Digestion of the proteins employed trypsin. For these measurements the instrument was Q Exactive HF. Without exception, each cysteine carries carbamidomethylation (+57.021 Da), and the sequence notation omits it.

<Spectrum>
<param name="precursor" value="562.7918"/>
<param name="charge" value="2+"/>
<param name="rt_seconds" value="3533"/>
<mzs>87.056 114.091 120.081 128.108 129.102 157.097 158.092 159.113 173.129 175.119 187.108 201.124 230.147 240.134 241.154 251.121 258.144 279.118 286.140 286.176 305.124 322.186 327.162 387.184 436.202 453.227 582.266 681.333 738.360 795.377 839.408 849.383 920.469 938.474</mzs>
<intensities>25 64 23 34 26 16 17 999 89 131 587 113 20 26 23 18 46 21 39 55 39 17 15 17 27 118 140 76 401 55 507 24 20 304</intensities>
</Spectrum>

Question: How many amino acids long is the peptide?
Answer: Its length is 10 residues.

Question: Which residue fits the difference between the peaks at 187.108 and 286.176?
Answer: The interval measures 99.068 and matches valine (V), residue mass 99.068.

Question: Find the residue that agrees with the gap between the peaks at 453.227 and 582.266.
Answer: The separation is 129.039, consistent with glutamate (E) at residue mass 129.043.

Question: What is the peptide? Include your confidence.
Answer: SVVTGVEMFR - very strong, 99%

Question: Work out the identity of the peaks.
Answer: imm F 120.081; int(GV-CO) 129.102; int(GV) 157.097; y1-NH3 158.092; a2 159.113; int(VT-CO) 173.129; y1 175.119; b2 187.108; int(VT) 201.124; int(VTG-H2O) 240.134; int(MF-CO) 251.121; int(VTG) 258.144; int(MF) 279.118; int(GVE) 286.140; b3 286.176; y2 322.186; int(TGVE) 387.184; y3-NH3 436.202; y3 453.227; y4 582.266; y5 681.333; y6 738.360; y7 839.408; y8-H2O 920.469; y8 938.474

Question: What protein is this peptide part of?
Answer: Elongation factor Tu (tuf, A0A1I7ND00, Hyphomicrobium facile), residues 262 to 271; the same sequence is also encoded elsewhere (other genes: 1).